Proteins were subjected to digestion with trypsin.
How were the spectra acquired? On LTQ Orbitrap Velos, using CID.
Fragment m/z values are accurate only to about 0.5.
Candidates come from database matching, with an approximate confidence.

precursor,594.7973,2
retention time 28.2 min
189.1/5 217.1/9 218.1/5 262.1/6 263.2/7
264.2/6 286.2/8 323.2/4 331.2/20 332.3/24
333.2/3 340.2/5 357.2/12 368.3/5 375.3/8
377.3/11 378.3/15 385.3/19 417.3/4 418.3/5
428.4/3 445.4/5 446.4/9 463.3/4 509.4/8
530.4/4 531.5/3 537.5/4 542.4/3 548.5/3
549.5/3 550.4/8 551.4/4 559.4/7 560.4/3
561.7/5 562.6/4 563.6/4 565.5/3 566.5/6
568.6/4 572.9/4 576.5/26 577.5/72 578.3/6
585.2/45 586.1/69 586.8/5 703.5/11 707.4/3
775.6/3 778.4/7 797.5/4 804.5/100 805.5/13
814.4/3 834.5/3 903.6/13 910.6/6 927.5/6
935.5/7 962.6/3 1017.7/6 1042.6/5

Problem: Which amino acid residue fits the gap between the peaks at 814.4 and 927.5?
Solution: The interval measures 113.1 and matches leucine or isoleucine (L/I), residue mass 113.1.

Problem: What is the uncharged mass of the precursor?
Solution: 1187.580 Da. Working: subtract the proton mass 1.00728 from the m/z, then multiply by 2.

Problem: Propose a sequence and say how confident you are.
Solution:
- GNNVTNDVIDK (confidence 0.99)

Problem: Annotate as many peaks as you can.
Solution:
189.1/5[unknown] 217.1/9[unknown] 218.1/5[unknown] 262.1/6[y2] 263.2/7[unknown]
264.2/6[unknown] 286.2/8[b3] 323.2/4[unknown] 331.2/20[unknown] 332.3/24[unknown]
333.2/3[unknown] 340.2/5[unknown] 357.2/12[a4] 368.3/5[b4-NH3] 375.3/8[y3]
377.3/11[unknown] 378.3/15[unknown] 385.3/19[b4] 417.3/4[unknown] 418.3/5[unknown]
428.4/3[unknown] 445.4/5[unknown] 446.4/9[unknown] 463.3/4[unknown] 509.4/8[y9++]
530.4/4[unknown] 531.5/3[unknown] 537.5/4[unknown] 542.4/3[unknown] 548.5/3[unknown]
549.5/3[unknown] 550.4/8[unknown] 551.4/4[unknown] 559.4/7[unknown] 560.4/3[unknown]
561.7/5[unknown] 562.6/4[unknown] 563.6/4[unknown] 565.5/3[unknown] 566.5/6[unknown]
568.6/4[unknown] 572.9/4[unknown] 576.5/26[unknown] 577.5/72[unknown] 578.3/6[unknown]
585.2/45[unknown] 586.1/69[prec-H2O++] 586.8/5[unknown] 703.5/11[y6] 707.4/3[unknown]
775.6/3[unknown] 778.4/7[unknown] 797.5/4[b8-NH3] 804.5/100[y7] 805.5/13[y7 iso1]
814.4/3[b8] 834.5/3[unknown] 903.6/13[y8] 910.6/6[b9-NH3] 927.5/6[b9]
935.5/7[unknown] 962.6/3[unknown] 1017.7/6[y9] 1042.6/5[b10]